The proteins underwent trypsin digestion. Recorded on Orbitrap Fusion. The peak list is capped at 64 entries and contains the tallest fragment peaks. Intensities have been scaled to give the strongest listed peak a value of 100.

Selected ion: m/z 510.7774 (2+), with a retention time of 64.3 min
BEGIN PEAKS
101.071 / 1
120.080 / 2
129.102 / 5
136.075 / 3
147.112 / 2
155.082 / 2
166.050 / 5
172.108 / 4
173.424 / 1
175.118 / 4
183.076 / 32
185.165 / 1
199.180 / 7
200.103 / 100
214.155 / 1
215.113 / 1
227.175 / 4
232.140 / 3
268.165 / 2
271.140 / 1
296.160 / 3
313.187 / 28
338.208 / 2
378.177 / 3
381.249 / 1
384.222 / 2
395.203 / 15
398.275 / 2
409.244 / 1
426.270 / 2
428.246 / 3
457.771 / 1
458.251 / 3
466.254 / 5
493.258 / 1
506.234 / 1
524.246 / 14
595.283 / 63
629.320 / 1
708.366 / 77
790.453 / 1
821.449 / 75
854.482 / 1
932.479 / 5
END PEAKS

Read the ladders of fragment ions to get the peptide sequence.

A precursor at m/z 510.7774 with charge 2+ means a neutral mass of 1019.540 Da.

y series, read from the C-terminus, beginning at water plus a proton (19.018):
y1 175.118: +156.100 = R
y2 232.140: +57.022 = G
y3 395.203: +163.063 = Y
y4 524.246: +129.043 = E
y5 595.283: +71.037 = A
y6 708.366: +113.083 = L/I
y7 821.449: +113.083 = L/I
Step from the last y ion to MH+: 199.10 = a gap that may be A + Q (this step gives no order)

Series: b; read from: N-terminus; start: a proton (1.007):
b2 200.103: +199.096 = a gap that may be A + Q (this step gives no order)
b3 313.187: +113.084 = L/I
b4 426.270: +113.083 = L/I

Reading, N- to C-terminus: <gap 199.096>LLAEYGR (unresolved stretches are given as masses). I and L are not distinguished.

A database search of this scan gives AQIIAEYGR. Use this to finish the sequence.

AQ accounts for the 199.096 gap (calc. 199.096).
Total: 1019.540 Da calculated, 1019.540 Da from the precursor.

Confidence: firm, 99%
Labelled peaks: 200.103 b2, 708.366 y6, 821.449 y7, 595.283 y5, 183.076 b2-NH3, 313.187 b3, 395.203 y3, 524.246 y4, 199.180 internal II-CO, 932.479 y8-NH3, 466.254 y8-H2O++, 227.175 internal II, 175.118 y1, 172.108 a2, 296.160 b3-NH3, 378.177 y3-NH3, 136.075 immonium Y, 232.140 y2, 426.270 b4, 398.275 a4, 409.244 b4-NH3, 215.113 y2-NH3, 101.071 immonium Q, 506.234 y4-H2O